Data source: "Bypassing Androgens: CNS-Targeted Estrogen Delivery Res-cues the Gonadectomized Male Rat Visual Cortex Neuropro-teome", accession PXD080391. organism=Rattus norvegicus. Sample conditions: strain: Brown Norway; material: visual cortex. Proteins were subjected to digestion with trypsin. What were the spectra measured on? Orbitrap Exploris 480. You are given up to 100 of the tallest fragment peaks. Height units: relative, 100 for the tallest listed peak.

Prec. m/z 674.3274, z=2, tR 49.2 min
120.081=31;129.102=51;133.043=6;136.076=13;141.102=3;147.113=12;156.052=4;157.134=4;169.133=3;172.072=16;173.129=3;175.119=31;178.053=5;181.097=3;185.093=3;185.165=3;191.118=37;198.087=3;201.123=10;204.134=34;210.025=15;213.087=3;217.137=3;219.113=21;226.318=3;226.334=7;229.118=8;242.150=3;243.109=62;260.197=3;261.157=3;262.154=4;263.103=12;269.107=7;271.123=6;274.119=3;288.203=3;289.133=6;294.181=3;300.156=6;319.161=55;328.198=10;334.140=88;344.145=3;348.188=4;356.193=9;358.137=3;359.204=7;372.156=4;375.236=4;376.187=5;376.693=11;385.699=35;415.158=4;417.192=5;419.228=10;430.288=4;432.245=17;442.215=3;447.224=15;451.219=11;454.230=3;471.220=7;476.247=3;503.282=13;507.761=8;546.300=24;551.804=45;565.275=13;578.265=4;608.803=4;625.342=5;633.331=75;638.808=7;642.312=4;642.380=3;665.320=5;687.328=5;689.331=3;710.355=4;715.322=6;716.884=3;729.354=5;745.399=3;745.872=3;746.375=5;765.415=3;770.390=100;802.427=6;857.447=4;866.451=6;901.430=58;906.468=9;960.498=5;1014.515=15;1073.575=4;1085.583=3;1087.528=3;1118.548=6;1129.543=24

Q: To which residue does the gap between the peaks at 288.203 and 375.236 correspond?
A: The residue mass of serine (S) is 87.032, which matches the gap of 87.033.

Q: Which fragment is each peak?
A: 120.081 (imm. F); 172.072 (int(GN)); 173.129 (int(SI-CO)); 175.119 (y_1); 191.118 (a_2); 201.123 (int(SI)); 219.113 (b_2); 229.118 (int(DL)); 263.103 (int(FD)); 269.107 (int(MH)); 288.203 (y_2); 334.140 (b_3); 375.236 (y_3); 376.187 (int(FDL)); 376.693 (y_7-H2O(2+)); 385.699 (y_7(2+)); 419.228 (a_4); 442.215 (y_8-H2O(2+)); 447.224 (b_4); 451.219 (y_8(2+)); 507.761 (y_9(2+)); 546.300 (y_5); 565.275 (y_10(2+)); 578.265 (b_5); 633.331 (y_6); 638.808 (y_11(2+)); 665.320 (precursor-H2O(2+)); 687.328 (a_6); 715.322 (b_6); 770.390 (y_7); 901.430 (y_8); 1014.515 (y_9); 1129.543 (y_10)

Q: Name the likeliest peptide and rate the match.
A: AFDLMHSGNSIR
Estimated probability: 0.99

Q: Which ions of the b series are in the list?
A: b2, b3, b4, b5 and b6.

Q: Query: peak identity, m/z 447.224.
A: Identity of m/z 447.224: b_4 - the first 4 residues (AFDL), charge 1+.

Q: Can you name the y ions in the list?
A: y1, y2, y3, y5, y6, y7, y8, y9, y10 and y11.